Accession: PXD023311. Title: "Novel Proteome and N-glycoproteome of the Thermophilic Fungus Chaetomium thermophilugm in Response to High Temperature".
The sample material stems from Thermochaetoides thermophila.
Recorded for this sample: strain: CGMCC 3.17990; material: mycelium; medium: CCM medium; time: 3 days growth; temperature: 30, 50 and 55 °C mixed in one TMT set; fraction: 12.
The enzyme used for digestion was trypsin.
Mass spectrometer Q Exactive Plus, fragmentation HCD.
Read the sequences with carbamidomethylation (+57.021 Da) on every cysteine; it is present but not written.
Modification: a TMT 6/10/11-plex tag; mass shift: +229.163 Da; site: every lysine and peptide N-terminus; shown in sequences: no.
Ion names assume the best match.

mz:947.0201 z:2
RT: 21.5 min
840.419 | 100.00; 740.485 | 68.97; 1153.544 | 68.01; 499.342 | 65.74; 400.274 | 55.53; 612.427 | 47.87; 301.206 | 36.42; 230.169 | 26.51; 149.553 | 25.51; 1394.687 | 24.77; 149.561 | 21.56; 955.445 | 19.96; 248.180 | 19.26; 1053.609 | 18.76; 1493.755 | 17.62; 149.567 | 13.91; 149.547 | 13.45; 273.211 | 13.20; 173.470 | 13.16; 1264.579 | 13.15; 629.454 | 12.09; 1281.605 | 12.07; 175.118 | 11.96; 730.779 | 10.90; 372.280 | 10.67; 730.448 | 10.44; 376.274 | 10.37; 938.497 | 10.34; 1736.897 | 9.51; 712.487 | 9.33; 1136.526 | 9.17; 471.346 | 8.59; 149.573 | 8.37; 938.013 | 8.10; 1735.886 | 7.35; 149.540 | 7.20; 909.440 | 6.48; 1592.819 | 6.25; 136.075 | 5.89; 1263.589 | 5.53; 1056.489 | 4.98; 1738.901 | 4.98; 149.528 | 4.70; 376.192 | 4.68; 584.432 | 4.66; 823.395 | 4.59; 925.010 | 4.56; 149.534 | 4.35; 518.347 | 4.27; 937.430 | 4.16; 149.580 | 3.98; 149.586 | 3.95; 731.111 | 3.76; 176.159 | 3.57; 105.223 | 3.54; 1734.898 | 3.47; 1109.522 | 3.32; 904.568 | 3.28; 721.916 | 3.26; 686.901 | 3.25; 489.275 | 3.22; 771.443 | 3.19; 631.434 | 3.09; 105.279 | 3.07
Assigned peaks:
  175.118 y1+
  376.192 y3+
  489.275 y4+
  840.419 y7+
  955.445 y8+
  1056.489 y9+
  1153.544 y10+
  1281.605 y11+
  1394.687 y12+
  1493.755 y13+
  1592.819 y14+
  301.206 b1+
  400.274 b2+
  499.342 b3+
  612.427 b4+
  740.485 b5+
  1053.609 b8+
  823.395 y7-NH3+
  937.430 y8-H2O+
  1136.526 y10-NH3+
  1263.589 y11-H2O+
  1264.579 y11-NH3+
  273.211 a1+
  372.280 a2+
  471.346 a3+
  584.432 a4+
  712.487 a5+
  938.013 precursor-H2O++
  938.497 precursor-NH3++
  136.075 imm. Y
  230.169 whole tag
What it could be: {"AVVLQPTN[+0.9840]STYLSNR": "99%"}
Molecular formula: C80[13C]4H138N21[15N]O27
Calculated mass: 1892.0206 Da
Precursor error: +2.6 ppm
Protein match: J domain-containing protein (CTHT_0070140, G0SHI5)
Location: 411-425
Measured neutral mass: 1892.026 Da